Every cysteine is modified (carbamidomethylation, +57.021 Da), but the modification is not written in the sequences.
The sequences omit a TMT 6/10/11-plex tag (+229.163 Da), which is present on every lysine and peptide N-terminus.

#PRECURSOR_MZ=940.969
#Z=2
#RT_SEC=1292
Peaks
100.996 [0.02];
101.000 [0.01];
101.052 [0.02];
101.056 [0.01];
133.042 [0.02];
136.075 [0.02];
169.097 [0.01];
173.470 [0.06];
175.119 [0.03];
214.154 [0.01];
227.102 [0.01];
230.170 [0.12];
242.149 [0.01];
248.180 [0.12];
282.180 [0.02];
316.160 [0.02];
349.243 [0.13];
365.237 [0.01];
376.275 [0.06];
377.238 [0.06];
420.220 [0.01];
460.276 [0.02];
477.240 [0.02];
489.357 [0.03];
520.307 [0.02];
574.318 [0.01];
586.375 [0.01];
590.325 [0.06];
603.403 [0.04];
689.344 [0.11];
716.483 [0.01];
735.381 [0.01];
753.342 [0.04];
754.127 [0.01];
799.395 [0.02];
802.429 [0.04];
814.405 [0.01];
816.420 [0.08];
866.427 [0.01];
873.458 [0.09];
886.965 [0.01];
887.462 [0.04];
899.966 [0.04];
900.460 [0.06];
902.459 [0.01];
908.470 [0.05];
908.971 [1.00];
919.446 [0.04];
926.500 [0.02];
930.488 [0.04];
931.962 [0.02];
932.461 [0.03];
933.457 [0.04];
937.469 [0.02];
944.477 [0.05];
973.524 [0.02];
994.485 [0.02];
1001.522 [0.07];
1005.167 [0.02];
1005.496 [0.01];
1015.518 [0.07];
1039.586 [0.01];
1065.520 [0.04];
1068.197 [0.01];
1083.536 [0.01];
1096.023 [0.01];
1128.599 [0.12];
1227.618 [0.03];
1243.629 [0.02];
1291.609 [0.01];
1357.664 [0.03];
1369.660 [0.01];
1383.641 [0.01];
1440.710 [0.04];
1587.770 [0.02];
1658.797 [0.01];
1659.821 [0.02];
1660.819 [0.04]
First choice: FM(ox)NDIAGAPELGSTGR 0.99
PTMs: oxidation on M2 | Chemical formula: C77[13C]4H130N21[15N]O27S | Matched intensity: 70% | Protein match: NADH-ubiquinone oxidoreductase 78 kDa subunit, mitochondrial (CTHT_0005960, G0RYA1) | Protein's organism: Chaetomium thermophilum | Order not fixed by the main ion series: P9-E10, S13-G15
Ion assignments:
- prec-CH4SO++, 908.971
- a1, 349.243
- y12, 1128.599
- intact tag, 230.170
- b4-CH4SO, 689.344
- y8, 816.420
- y11, 1015.518
- b8-CH4SO, 1001.522
- b1, 377.238
- y6, 590.325
- y10, 944.477
- b4, 753.342
- y15-CH4SO, 1440.710
- b5-CH4SO, 802.429
- b8, 1065.520
- y9, 887.462
- b6-H2O, 919.446
- b7-CH4SO, 930.488
- y14, 1357.664
- prec-NH3++, 932.461
- b10-CH4SO, 1227.618
- y1, 175.119
- b6, 937.469
- b7, 994.485
- y13, 1243.629
- y3-NH3, 316.160
- prec-H2O++, 931.962
- y8-NH3, 799.395
- b2-CH4SO, 460.276
- y5, 477.240
- b5, 866.427
- int IAG, 242.149
- b10, 1291.609
- y4, 420.220
- b3-CH4SO, 574.318

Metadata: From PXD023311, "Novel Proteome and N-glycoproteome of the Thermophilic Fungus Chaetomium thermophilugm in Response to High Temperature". The biological material was derived from Thermochaetoides thermophila. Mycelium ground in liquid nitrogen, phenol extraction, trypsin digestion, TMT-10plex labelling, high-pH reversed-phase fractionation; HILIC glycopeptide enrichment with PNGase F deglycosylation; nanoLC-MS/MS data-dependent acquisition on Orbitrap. Recorded for this sample: strain: CGMCC 3.17990; material: mycelium; medium: CCM medium; time: 3 days growth; temperature: 30, 50 and 55 °C mixed in one TMT set; fraction: 16. Digestion protease: trypsin. The instrument was Q Exactive Plus, and the fragmentation method was HCD.